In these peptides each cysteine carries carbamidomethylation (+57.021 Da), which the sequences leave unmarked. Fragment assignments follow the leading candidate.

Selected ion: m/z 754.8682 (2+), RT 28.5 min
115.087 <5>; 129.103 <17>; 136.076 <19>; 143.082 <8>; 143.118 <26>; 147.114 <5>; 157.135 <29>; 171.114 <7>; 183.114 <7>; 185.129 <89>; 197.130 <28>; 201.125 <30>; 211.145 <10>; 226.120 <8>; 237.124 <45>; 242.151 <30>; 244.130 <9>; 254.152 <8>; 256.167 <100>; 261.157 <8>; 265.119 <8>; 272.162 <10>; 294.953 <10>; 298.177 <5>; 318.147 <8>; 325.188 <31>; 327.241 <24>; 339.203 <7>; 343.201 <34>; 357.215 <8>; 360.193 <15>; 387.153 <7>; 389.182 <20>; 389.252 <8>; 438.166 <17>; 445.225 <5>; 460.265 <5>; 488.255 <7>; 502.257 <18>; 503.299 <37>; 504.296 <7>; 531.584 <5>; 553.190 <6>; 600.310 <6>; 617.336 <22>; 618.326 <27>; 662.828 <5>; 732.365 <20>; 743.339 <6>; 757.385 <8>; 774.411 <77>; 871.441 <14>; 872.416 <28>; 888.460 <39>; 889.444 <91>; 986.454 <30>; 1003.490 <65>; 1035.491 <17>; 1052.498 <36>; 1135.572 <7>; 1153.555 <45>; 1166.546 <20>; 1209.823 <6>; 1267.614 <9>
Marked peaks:
| m/z | ion |
|---|---|
| 147.114 | y1 +K |
| 261.157 | y2 +N |
| 389.252 | y3 +K |
| 503.299 | y4 +N |
| 617.336 | y5 +N |
| 732.365 | y6 +D |
| 888.460 | y8 +GV |
| 1003.490 | y9 +N[Deamidated] |
| 1166.546 | y10 +Y |
| 1267.614 | y11 +T |
| 143.082 | b2 +AA |
| 242.151 | b3 +V |
| 343.201 | b4 +T |
| 129.103 | y1-H2O |
| 244.130 | y2-NH3 |
| 600.310 | y5-NH3 |
| 871.441 | y8-NH3 |
| 986.454 | y9-NH3 |
| 325.188 | b4-H2O |
| 488.255 | b5-H2O |
| 115.087 | a2 |
| 254.152 | int. AVT-H2O |
| 272.162 | int. AVT |
| 387.153 | int. N[Deamidated]GVD |
| 136.076 | imm Y |
Possible peptides:
#1 AAVTYN[Deamidated]GVDNNKNK 70%
#2 AAVTYNGVDN[Deamidated]NKNK 15%

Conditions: Sample origin: Homo sapiens. The fragmentation method was HCD.